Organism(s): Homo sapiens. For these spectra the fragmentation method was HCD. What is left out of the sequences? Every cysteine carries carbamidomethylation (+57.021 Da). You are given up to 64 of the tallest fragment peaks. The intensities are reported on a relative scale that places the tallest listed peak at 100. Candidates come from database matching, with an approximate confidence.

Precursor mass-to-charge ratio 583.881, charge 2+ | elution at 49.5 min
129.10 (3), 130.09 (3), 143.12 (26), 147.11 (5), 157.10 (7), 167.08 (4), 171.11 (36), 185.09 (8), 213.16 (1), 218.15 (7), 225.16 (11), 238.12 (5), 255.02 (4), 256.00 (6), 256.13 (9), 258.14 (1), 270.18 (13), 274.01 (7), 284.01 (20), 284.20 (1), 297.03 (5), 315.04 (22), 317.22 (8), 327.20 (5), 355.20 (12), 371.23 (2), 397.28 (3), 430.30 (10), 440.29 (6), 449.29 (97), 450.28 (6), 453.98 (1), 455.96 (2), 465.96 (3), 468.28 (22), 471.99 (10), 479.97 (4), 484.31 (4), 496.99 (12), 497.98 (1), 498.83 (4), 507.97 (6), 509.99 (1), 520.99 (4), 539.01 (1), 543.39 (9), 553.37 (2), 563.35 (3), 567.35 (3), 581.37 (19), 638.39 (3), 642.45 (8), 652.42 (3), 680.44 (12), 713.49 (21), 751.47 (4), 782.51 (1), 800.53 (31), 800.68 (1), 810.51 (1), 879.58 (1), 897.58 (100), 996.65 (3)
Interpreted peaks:
ion	m/z
y1 +K	147.11
y2 +A	218.15
y3 +V	317.22
y4 +I	430.30
y5 +L	543.39
y6 +V	642.45
y7 +A	713.49
y8 +S	800.53
y9 +P	897.58
y9^2+	449.29
y10 +V	996.65
y10^2+	498.83
b2 +GL	171.11
b3 +V	270.18
y1-H2O	129.10
y1-NH3	130.09
y8-H2O	782.51
y9-H2O^2+	440.29
a2	143.12
int(PS-CO)	157.10
int(PS-H2O)	167.08
int(PS)	185.09
int(LV)	213.16
int(PSA-H2O)	238.12
int(PSA)	256.13
int(SAV)	258.14
int(AVL)	284.20
int(VPSA)	355.20
int(SAVL)	371.23
int(AVLI)	397.28
int(PSAVL)	468.28
int(PSAVLI)	581.37
Possible sequences:
  GLVPSAVLIVAK (high, 99%)
Modifications: none | Calculated monoisotopic mass: 1165.7434 Da | Organism: Homo sapiens | Order taken from the database: G1-L2